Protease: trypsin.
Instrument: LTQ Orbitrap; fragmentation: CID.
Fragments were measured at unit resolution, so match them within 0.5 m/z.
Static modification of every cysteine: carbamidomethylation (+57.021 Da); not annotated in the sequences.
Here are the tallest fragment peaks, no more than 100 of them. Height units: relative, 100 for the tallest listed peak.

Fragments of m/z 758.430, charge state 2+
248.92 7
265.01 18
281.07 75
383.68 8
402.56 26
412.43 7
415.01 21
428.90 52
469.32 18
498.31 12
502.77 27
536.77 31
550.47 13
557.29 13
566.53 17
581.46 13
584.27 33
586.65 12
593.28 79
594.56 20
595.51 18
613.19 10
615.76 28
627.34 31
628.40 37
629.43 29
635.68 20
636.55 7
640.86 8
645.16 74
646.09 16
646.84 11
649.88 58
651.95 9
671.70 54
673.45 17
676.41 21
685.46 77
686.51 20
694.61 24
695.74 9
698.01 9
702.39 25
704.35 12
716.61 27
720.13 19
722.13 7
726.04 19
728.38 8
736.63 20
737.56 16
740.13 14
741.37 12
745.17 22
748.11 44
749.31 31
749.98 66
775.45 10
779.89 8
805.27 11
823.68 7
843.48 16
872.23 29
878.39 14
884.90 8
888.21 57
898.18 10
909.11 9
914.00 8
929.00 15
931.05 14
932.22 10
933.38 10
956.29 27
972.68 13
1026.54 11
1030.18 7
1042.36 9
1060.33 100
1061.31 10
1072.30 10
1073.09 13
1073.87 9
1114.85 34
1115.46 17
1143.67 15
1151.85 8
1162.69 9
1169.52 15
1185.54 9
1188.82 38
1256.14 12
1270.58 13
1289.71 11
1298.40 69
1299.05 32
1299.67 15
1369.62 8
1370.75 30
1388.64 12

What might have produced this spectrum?
1. IITKGDNRSEAIAK - very high

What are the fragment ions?
b6 628.40
b12-H2O²⁺ 640.86
b12²⁺ 649.88
b13²⁺ 685.46
y8 888.21
y10 1060.33
y10 iso1 1061.31
b10 1114.85
b11 1185.54
y11 1188.82
y12 1289.71
b13 1369.62